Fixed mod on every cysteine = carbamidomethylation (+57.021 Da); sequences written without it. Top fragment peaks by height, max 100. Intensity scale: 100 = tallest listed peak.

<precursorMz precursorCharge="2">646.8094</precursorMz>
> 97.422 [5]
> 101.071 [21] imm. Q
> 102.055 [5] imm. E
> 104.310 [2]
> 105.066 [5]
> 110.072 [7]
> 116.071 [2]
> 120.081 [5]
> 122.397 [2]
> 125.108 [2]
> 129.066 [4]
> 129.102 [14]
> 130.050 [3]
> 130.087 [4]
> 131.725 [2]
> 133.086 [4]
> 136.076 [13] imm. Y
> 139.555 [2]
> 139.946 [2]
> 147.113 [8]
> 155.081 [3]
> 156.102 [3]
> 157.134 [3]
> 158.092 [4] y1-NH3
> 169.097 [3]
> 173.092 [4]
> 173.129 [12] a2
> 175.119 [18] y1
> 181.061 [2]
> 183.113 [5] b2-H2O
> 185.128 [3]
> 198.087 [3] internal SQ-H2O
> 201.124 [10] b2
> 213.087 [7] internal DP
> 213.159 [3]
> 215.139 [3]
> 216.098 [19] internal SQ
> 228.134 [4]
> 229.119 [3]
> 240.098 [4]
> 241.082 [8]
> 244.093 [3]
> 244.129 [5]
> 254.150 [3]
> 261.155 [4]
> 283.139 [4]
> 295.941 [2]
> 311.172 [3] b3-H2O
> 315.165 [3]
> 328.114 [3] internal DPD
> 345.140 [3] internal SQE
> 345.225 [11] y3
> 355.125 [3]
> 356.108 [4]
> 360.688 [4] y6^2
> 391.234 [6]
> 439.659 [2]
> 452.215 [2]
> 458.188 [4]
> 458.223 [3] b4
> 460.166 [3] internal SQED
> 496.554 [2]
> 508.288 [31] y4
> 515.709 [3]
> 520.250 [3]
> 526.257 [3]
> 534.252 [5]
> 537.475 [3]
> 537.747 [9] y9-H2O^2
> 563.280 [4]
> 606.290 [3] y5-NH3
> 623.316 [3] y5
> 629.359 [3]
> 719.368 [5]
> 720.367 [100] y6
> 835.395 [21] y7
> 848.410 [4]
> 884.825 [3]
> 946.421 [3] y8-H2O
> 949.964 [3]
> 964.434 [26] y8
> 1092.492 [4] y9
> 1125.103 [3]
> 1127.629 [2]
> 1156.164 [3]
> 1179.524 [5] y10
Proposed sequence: LSQEDPDYGIR
Match confidence: 99%
Next best: none in contention
Chemical formula: C55H85N15O21; Calculated mass: 1291.6044 Da; Precursor error: -0.2 ppm; Backbone bonds with an ion: 9 of 10; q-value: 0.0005; Protein: Catalase (CAT, P04040); Order not shown by the fragments: G9-I10

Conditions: The study's record names Homo sapiens and Mus musculus. Proteins were digested with trypsin. The experiment used Q Exactive as its mass spectrometer. These are deconvoluted peaks, so an ion of higher charge, the precursor included, can appear at its 1+ m/z.